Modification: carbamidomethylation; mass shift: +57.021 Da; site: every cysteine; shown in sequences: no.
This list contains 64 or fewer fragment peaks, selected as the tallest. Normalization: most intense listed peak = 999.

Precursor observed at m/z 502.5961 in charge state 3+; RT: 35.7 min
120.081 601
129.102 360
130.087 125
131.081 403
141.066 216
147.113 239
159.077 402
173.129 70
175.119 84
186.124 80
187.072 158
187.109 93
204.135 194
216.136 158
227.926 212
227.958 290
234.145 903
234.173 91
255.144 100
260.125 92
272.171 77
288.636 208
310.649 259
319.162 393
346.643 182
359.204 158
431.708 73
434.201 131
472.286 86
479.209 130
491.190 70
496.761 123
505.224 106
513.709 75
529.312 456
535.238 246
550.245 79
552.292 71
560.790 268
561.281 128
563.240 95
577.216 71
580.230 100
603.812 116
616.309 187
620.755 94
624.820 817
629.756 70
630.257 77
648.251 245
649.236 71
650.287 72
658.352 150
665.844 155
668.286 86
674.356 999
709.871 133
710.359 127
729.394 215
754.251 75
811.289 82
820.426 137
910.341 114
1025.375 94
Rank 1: not identified

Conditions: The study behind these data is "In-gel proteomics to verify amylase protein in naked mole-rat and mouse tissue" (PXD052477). The study covers Mus musculus and Heterocephalus glaber. The sample: extract: in-gel tryptic digest. The peptides come from proteins digested with trypsin. The spectra come from Orbitrap Exploris 480, and fragmentation was by HCD.